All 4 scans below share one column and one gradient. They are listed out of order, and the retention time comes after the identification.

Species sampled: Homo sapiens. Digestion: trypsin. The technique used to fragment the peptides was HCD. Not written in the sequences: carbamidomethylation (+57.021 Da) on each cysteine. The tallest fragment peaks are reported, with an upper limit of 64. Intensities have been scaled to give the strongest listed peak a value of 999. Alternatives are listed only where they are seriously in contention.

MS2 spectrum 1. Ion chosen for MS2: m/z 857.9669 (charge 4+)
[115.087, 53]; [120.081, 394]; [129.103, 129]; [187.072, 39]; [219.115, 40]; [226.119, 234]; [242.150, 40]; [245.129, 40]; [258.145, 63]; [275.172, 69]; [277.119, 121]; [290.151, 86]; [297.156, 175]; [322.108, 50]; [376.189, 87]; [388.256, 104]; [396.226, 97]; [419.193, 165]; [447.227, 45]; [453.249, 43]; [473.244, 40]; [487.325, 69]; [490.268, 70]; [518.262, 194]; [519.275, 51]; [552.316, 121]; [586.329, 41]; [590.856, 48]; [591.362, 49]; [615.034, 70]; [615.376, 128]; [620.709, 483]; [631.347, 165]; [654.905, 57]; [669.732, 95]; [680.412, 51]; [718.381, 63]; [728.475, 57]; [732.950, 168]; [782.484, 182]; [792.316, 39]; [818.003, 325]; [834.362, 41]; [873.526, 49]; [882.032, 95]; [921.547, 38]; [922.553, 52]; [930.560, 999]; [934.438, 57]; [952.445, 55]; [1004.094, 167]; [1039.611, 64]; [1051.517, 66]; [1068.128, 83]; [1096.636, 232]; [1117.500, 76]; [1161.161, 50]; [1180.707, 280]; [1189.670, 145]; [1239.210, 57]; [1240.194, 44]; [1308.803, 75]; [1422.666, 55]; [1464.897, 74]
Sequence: AAFEVLSSM(+15.99)VGEGGAFPQAVGVKPQNLLQVLQK
Confidence: almost certain, 99%
Other possibilities: nothing close
What each peak is:
275.172 y2
388.256 y3
487.325 y4
728.475 y6
1180.707 y10
590.856 y10++
1308.803 y11
654.905 y11++
1464.897 y13
732.950 y13++
782.484 y14++
818.003 y15++
882.032 y16++
930.560 y17++
620.709 y17+++
1004.094 y18++
669.732 y18+++
1039.611 y19++
1068.128 y20++
1096.636 y21++
1161.161 y22++
1189.670 y23++
1239.210 y24++
290.151 b3
419.193 b4
518.262 b5
631.347 b6
718.381 b7
952.445 b9
1051.517 b10
1422.666 b15
129.103 y1-H2O
258.145 y2-NH3
873.526 y16-NH3++
934.438 b9-H2O
115.087 a2
490.268 a5
187.072 internal GE
219.115 internal AF
226.119 internal PQ
242.150 internal LQ
245.129 internal FP
277.119 internal FE
297.156 internal PQA
322.108 internal SSM(+15.99)
376.189 internal FEV
396.226 internal PQAV
447.227 internal AFEV
453.249 internal PQNL
552.316 internal PQAVGV
120.081 immonium F
591.362 y10++ M+1
RT: 62.7 min

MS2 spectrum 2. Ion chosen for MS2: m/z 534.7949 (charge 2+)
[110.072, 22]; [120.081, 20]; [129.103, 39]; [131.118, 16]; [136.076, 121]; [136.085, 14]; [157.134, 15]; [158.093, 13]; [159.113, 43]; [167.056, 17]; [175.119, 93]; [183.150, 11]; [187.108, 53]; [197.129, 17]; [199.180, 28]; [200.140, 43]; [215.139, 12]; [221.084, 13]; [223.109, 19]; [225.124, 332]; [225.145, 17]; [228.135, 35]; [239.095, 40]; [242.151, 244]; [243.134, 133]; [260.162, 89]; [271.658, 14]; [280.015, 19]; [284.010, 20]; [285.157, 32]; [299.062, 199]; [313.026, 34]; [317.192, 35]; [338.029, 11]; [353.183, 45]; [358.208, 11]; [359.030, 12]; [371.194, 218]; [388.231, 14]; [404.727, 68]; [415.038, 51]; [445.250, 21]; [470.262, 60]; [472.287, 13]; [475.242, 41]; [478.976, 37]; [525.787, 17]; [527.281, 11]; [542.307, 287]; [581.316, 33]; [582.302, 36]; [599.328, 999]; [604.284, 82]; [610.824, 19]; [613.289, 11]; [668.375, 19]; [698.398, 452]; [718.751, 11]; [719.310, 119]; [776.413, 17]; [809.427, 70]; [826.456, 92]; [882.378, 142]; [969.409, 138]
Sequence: (+42.01)-SIQVGPGAAAR
Confidence: almost certain, 99%
Other possibilities: nothing close
What each peak is:
175.119 y1
317.192 y3
388.231 y4
445.250 y5
542.307 y6
271.658 y6++
599.328 y7
698.398 y8
826.456 y9
243.134 b2
371.194 b3
470.262 b4
527.281 b5
158.093 y1-NH3
582.302 y7-NH3
809.427 y9-NH3
225.124 b2-H2O
353.183 b3-H2O
215.139 a2
525.787 precursor-H2O++
200.140 internal QV-CO
228.135 internal QV
242.151 internal IQ
285.157 internal QVG
RT: 34.5 min

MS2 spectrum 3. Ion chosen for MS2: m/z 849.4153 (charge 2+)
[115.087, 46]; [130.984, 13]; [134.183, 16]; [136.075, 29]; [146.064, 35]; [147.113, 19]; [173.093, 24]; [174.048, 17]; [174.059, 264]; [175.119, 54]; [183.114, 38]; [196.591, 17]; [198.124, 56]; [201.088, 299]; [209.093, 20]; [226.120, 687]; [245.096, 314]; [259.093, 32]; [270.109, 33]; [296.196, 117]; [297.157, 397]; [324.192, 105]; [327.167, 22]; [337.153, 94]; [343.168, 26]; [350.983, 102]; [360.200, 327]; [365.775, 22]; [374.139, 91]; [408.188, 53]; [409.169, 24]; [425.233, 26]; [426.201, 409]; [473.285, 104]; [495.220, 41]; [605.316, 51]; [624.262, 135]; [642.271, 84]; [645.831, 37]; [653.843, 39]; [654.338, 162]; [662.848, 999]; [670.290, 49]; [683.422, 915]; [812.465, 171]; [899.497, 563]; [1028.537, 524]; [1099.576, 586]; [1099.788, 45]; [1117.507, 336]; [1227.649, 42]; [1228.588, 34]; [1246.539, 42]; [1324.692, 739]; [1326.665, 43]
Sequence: (+42.01)-MAEPQAESEPLLGGAR
Confidence: almost certain, 99%
Other possibilities: nothing close
What each peak is:
175.119 y1
360.200 y4
473.285 y5
683.422 y7
812.465 y8
899.497 y9
1028.537 y10
1099.576 y11
1324.692 y13
662.848 y13++
174.059 b1
245.096 b2
374.139 b3
670.290 b6
605.316 y12-H2O++
653.843 y13-H2O++
654.338 y13-NH3++
146.064 a1
173.093 internal AE-CO
198.124 internal PQ-CO
201.088 internal AE
226.120 internal PQ
297.157 internal PQA
426.201 internal AEPQ
642.271 internal PQAESE
RT: 46.8 min

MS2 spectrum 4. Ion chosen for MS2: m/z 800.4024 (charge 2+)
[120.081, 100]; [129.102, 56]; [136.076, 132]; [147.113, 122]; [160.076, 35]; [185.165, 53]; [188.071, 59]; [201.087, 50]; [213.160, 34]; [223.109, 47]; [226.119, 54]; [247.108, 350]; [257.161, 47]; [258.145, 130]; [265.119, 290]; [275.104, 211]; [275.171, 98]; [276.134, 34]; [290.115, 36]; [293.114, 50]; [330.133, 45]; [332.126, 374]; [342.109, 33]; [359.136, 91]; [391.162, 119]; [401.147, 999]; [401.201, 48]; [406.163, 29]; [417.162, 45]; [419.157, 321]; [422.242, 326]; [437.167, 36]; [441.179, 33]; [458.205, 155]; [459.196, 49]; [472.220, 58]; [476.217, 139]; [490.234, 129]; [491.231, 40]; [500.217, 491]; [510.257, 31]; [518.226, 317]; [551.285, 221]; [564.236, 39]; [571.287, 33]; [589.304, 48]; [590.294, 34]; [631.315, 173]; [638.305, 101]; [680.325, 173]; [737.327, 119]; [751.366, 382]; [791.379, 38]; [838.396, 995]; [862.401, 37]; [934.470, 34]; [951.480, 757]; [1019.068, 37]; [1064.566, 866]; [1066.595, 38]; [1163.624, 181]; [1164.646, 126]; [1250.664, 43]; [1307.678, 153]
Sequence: (+42.01)-SYGSVLLSAEEFQK
Confidence: almost certain, 99%
Other possibilities: nothing close
What each peak is:
147.113 y1
275.171 y2
422.242 y3
551.285 y4
680.325 y5
751.366 y6
838.396 y7
951.480 y8
1064.566 y9
1163.624 y10
1250.664 y11
1307.678 y12
293.114 b2
437.167 b4
129.102 y1-H2O
257.161 y2-H2O
258.145 y2-NH3
275.104 b2-H2O
332.126 b3-H2O
419.157 b4-H2O
518.226 b5-H2O
631.315 b6-H2O
265.119 a2
185.165 internal VL-CO
201.087 internal AE
213.160 internal VL
276.134 internal FQ
330.133 internal AEE
401.201 internal LSAE
406.163 internal EEF
417.162 internal SAEE
120.081 immonium F
136.076 immonium Y
RT: 52.1 min